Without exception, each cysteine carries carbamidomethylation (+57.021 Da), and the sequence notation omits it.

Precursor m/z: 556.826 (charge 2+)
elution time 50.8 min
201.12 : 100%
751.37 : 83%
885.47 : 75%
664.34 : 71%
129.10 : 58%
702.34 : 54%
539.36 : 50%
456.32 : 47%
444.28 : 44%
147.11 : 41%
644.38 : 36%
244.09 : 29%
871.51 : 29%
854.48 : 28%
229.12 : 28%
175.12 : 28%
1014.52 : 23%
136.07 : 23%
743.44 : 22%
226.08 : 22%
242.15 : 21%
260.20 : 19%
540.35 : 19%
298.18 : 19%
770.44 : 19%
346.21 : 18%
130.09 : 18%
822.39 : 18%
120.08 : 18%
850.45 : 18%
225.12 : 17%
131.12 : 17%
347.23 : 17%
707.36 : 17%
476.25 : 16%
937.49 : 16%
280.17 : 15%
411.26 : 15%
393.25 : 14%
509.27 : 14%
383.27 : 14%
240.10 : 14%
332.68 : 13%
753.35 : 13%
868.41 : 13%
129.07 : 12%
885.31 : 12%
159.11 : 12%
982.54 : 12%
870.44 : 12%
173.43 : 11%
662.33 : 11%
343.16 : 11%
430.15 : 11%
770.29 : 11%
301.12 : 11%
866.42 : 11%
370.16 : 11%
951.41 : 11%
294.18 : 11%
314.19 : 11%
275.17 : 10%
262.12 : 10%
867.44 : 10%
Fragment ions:
m/z 147.11: y1
m/z 275.17: y2
m/z 346.21: y3
m/z 644.38: y6
m/z 743.44: y7
m/z 871.51: y8
m/z 242.15: b2
m/z 129.10: y1-H2O
m/z 130.09: y1-NH3
m/z 854.48: y8-NH3
m/z 982.54: y9-NH3
m/z 225.12: b2-NH3
Plausible peptides: {"IQQVANIAQK": "firm, 99%"}
Mods: none
Theoretical neutral mass: 1111.6350 Da
Intensity explained: 21%
Bonds covered: 6 of 9
Protein match: Cytoplasmic dynein 2 heavy chain 1 (DYNC2H1, Q8NCM8)
Protein positions: 600-609
Organism: Homo sapiens

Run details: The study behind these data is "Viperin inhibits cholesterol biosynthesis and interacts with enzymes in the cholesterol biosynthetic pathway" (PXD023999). The sample analysed here came from Homo sapiens. The peptides result from digestion with trypsin. Which instrument and fragmentation? Orbitrap Fusion and HCD.